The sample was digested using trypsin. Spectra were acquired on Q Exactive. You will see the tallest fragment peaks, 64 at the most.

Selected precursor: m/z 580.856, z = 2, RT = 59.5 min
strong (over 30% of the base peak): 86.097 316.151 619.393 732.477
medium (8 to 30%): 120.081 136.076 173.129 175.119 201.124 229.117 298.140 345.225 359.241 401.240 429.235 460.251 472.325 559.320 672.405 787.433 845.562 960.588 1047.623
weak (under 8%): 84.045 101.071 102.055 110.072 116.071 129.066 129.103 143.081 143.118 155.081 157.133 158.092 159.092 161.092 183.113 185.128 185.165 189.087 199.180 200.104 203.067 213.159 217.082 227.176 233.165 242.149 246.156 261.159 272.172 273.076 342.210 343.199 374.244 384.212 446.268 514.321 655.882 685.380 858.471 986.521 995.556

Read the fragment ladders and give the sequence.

The precursor at m/z 580.856, charge 2+, has a neutral mass of 1159.697 Da.

From the C-terminus, the y series, with water plus one proton (19.018) as its origin:
y1 175.119: +156.101 = R
y2 246.156: +71.037 = A
y3 359.241: +113.085 = L/I
y4 472.325: +113.084 = L/I
y5 619.393: +147.068 = F
y6 732.477: +113.084 = L/I
y7 845.562: +113.085 = L/I
y8 960.588: +115.026 = D
y9 1047.623: +87.035 = S
Whole peptide (MH+) minus the last y ion: 113.08 = L/I

We read the b series from the N-terminus, starting from a proton (1.007):
b2 201.124: +200.117 = a gap that fits L/I + S, or T + V (order open)
b3 316.151: +115.027 = D
b4 429.235: +113.084 = L/I

We match the spectrum to LSDLLFILAR, calculated mass 1159.696 Da. Note that the steps do not separate L from I.

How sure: 99%
Interpreted peaks: 175.119 y1, 246.156 y2, 359.241 y3, 472.325 y4, 619.393 y5, 732.477 y6, 845.562 y7, 960.588 y8, 1047.623 y9, 201.124 b2, 316.151 b3, 429.235 b4, 158.092 y1-NH3, 342.210 y3-NH3, 183.113 b2-H2O, 298.140 b3-H2O, 173.129 a2, 401.240 a4, 157.133 internal LA-CO, 185.128 internal LA, 199.180 internal LL-CO, 203.067 internal SD, 227.176 internal LL, 229.117 internal DL, 233.165 internal LF-CO, 261.159 internal LF, 374.244 internal LLF, 86.097 immonium L/I, 120.081 immonium F
Looks chimeric with: SLLQTAAAGAADLVDGLR (3+), giving 345.225 y3, 460.251 y4, 559.320 y5, 672.405 y6, 787.433 y7, 858.471 y8, 986.521 y10